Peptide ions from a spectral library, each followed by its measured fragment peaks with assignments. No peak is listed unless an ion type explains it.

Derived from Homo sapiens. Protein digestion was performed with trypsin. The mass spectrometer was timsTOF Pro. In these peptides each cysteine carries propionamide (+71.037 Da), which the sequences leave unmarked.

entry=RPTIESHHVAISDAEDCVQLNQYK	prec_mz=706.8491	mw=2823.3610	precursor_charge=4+
#peak_mz	norm. int. (%)	ion
552.275	35	y4
564.799	26	b10^2+
665.363	65	y5
793.419	87	y6
821.417	58	b7
875.465	23	y7-17
892.485	16	y7
930.490	19	a8
958.487	47	b8
1057.559	28	b9
1241.674	80	b11
1425.722	23	b13-18
1443.738	73	b13
1758.845	100	b16
1932.888	18	b17
2031.941	20	b18
2515.196	20	b22
END
Confidence: very strong, 99%

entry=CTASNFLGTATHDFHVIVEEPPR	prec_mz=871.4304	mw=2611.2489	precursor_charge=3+
#peak_mz	norm. int. (%)	ion
329.128	4	b3-18
347.139	3	b3
369.228	5	y3
498.264	2	y4
548.212	3	b5
627.316	4	y5
695.284	8	b6
726.383	4	y6
779.725	3	y21^3+
808.374	4	b7
823.915	3	y14^2+
837.870	3	b15^2+
839.462	5	y7
865.753	8	precursor-17^3+
938.530	4	y8
1222.668	10	y10
1575.787	3	y13
1756.798	3	b16-17
1804.901	21	y16
1917.976	12	y17
2065.052	17	y18
2179.100	13	y19
2266.120	20	y20
2337.157	23	y21
2438.258	2	y22
2612.261	100	precursor
END
Confidence: very strong, 99%

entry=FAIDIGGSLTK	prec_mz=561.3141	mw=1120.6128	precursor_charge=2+
#peak_mz	norm. int. (%)	ion
361.248	9	y3
447.227	8	b4
505.300	18	y5
544.307	8	y6-18
675.405	57	y7
790.430	100	y8
885.503	5	y9-18
903.512	43	y9
956.525	5	y10-18
974.550	14	y10
END
Confidence: very strong, 99%